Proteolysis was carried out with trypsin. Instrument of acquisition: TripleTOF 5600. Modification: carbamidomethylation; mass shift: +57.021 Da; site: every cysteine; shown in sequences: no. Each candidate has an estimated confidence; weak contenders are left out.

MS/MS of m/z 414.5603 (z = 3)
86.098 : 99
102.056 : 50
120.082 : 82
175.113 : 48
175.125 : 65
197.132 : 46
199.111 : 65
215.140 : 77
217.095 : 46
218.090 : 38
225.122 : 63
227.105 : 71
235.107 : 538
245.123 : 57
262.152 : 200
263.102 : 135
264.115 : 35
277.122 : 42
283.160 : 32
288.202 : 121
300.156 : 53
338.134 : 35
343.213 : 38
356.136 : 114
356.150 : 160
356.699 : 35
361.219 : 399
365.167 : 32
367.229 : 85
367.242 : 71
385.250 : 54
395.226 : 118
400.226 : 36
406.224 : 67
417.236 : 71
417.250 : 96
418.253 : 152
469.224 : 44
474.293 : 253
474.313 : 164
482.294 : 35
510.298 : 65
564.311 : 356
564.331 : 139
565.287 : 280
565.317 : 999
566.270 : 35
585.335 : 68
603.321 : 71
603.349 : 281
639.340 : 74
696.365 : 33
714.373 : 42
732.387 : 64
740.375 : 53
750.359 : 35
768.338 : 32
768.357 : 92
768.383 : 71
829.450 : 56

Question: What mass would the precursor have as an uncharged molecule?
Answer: A neutral mass of 1240.659 Da follows from (m/z − 1.00728) × 3.

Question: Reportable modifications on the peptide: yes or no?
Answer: No, none to report.

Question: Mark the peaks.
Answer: y2 +SR = 262.152; y3 +V = 361.219; y4 +L = 474.313; y5 +E = 603.349; y6 +E = 732.387; y7 +P = 829.450; b3 +ELG = 300.156; b5 +LP = 510.298; b6 +E = 639.340; b7 +E = 768.383; y2-NH3 = 245.123; y3-H2O = 343.213; y5-H2O = 585.335; y6-H2O = 714.373; y7-H2O++ = 406.224; b2-H2O = 225.122; b4-H2O = 395.226; b7-H2O = 750.359; a1 = 102.056; a2 = 215.140; int PEE-H2O = 338.134; int PEE = 356.150; imm. L/I = 86.098

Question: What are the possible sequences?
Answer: ELGLPEELVSR
Chance of being right: 99%
Other possibilities: none

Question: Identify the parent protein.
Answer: GMP synthase [glutamine-hydrolyzing] (GMPS, P49915), residues 425 to 435.